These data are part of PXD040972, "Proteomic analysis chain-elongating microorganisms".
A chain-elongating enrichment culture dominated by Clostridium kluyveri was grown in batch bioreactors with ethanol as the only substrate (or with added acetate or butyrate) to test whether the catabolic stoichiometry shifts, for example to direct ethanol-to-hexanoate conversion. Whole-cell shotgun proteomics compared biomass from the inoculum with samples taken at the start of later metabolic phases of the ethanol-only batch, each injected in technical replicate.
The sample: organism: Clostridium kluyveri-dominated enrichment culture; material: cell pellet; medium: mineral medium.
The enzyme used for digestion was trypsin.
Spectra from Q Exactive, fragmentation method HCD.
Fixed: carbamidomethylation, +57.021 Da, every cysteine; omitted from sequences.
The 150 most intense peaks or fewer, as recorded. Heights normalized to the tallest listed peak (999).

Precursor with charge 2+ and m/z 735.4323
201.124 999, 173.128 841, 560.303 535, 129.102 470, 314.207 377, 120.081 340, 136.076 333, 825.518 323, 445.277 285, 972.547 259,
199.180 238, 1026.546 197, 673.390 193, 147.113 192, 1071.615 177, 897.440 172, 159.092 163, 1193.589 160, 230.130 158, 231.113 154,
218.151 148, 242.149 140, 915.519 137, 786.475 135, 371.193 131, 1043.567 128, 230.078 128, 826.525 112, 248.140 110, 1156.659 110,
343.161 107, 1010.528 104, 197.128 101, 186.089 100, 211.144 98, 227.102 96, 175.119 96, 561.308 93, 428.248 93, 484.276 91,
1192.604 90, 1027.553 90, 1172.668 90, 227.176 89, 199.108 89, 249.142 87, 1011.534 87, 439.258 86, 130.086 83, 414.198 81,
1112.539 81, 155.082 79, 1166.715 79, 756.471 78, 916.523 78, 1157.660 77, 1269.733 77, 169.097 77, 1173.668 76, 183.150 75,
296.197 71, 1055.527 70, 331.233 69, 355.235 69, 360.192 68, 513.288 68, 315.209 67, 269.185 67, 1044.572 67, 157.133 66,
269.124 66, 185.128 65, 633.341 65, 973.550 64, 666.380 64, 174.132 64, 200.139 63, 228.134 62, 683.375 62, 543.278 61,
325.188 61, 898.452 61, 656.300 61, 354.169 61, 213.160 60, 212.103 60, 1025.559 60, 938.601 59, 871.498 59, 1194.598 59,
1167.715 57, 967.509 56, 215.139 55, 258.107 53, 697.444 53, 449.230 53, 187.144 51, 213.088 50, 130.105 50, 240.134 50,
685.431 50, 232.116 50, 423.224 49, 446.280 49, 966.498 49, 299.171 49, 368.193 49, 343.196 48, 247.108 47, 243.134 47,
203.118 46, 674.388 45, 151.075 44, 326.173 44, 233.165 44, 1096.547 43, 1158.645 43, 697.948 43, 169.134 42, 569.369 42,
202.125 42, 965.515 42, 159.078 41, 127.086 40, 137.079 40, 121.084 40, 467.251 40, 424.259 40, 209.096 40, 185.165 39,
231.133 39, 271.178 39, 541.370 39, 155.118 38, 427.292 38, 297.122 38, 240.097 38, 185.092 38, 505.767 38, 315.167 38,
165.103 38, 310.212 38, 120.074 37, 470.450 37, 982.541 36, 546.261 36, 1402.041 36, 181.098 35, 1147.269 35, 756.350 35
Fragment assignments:
y1 +K 147.113
y2 +A 218.151
y3 +I 331.233
y4 +N 445.277
y5 +N(deam) 560.303
y6 +I 673.390
y7 +L 786.475
y8 +E 915.519
y9 +Q 1043.567
y10 +I 1156.659
y11 +I 1269.733
b2 +TV 201.124
b3 +I 314.207
b4 +I 427.292
y1-H2O 129.102
y1-NH3 130.086
y2-H2O 200.139
y4-NH3 428.248
y5-NH3 543.278
y9-H2O 1025.559
y9-NH3 1026.546
y9-H2O²⁺ 513.288
b3-H2O 296.197
b6-H2O 666.380
a2 173.128
int NIA 299.171
int IN(deam)N 343.161
int IIQ 355.235
int IQE 371.193
int N(deam)NIA 414.198
int IIQE 484.276
y1-H2O iso1 130.105
a2 iso1 174.132
b2 iso1 202.125
b3 iso1 315.209
y4 iso1 446.280
y5 iso1 561.308
y6 iso1 674.388
y8 iso1 916.523
y9-NH3 iso1 1027.553
y9 iso1 1044.572
y10 iso1 1157.660
Sequences that fit:
  TVIIQELIN(deam)NIAK: 0.98
Calculated monoisotopic mass: 1468.8501 Da | Backbone bonds with an ion: 11 of 12 | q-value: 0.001 | Observed mass: 1468.850 Da | Residues the ladder does not order: T1-V2